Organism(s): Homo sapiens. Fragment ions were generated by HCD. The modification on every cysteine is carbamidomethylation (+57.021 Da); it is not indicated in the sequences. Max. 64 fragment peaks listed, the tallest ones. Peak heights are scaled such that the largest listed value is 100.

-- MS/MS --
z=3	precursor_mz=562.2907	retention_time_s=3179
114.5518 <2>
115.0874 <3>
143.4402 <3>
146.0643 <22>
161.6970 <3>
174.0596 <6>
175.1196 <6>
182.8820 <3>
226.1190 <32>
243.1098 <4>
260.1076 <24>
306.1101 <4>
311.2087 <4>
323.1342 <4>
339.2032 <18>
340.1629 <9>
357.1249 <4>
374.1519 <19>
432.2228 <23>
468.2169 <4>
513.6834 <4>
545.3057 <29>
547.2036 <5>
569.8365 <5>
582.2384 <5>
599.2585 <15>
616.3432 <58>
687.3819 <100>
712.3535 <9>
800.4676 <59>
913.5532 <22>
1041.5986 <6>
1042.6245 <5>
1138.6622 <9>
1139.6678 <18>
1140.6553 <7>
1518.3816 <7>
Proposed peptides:
1) (ac)-MMQNPQILAALQER - very high, 99%
PTMs: acetylation on the N-terminus
Formula: C71H121N21O22S2
Calculated monoisotopic mass: 1683.8436 Da
Precursor mass error: +3.9 ppm
Intensity explained: 80%
Protein: Nucleosome assembly protein 1-like 1 (NAP1L1, P55209)
Order taken from the database: M2-N4, P5-Q6, Q12-E13
Ions assigned:
a1+ 146.0643
b1+ 174.0596
y1+ 175.1196
int(PQ) 226.1190
int(QN) 243.1098
int(MQ) 260.1076
int(PQI) 339.2032
int(QNP) 340.1629
int(MQN) 374.1519
y3+ 432.2228
y4+ 545.3057
b4+ 547.2036
y10++ 569.8365
y5+ 616.3432
y6+ 687.3819
y7+ 800.4676
y8+ 913.5532
y10+ 1138.6622